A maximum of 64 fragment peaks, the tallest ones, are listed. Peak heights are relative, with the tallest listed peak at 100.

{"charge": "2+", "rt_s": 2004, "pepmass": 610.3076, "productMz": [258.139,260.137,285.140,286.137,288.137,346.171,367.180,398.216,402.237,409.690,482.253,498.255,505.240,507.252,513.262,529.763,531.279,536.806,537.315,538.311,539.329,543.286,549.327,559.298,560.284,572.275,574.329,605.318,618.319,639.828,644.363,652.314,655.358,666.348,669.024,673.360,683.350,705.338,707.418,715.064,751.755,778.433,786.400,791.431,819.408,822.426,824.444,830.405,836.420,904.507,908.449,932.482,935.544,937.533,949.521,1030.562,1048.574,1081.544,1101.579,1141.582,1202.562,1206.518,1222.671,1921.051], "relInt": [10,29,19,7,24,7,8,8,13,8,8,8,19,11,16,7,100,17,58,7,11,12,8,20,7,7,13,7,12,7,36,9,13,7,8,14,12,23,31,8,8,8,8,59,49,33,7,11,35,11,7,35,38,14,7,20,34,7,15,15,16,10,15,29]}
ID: TWINSLENSR
Posterior probability: 90%
Mods: none | Formula: C52H82N16O18 | Error: +1.1 ppm | Bond coverage: 4 of 9 | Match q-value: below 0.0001 | Observed mass: 1218.601 Da | Residues whose order the peaks leave open: T1-W2, N4-S5, E7-R10
Peak labels: 260.137 = a2; 288.137 = b2; 505.240 = y4; 618.319 = y5; 819.408 = y7; 932.482 = y8

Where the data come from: The biological source of the sample is Flavobacterium johnsoniae. The digest was prepared with trypsin. Acquisition was done on timsTOF Pro.